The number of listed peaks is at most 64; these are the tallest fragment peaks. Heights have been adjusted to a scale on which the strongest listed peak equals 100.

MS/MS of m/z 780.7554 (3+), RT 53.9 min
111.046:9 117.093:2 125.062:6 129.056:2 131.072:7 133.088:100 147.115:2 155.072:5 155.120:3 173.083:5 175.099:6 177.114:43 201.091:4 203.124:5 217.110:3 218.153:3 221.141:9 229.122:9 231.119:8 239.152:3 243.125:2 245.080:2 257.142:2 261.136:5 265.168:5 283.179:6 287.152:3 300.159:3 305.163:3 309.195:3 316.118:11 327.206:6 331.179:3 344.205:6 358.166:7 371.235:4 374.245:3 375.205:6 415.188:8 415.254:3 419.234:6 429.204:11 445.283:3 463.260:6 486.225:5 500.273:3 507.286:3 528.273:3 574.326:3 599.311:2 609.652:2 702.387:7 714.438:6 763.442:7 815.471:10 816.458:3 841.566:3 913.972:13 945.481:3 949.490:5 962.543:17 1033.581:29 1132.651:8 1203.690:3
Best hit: VMLVAPGAAETELLGHTTSDSIK [probable]
Monoisotopic mass: 2339.2043 Da
Error: +17.1 ppm
Bonds covered: 6 of 22
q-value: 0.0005
Fragment matches: 147.12 [y1], 203.12 [a2], 231.12 [b2], 344.21 [b3], 913.97 [y18 2+], 945.48 [y9], 949.49 [y19 2+]
Probably mixed in: IDEAVAFIQEAGVAK [z=2] - 218.15 [y2], 229.12 [b2], 358.17 [b3], 374.25 [y4], 429.20 [b4], 445.28 [y5], 528.27 [b5], 574.33 [y6], 599.31 [b6], 702.39 [y7], 815.47 [y8], 962.54 [y9], 1033.58 [y10], 1132.65 [y11], 1203.69 [y12]

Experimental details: The enzyme used for digestion was trypsin. Peptides were fragmented with HCD and the spectra were recorded on Q Exactive HF-X.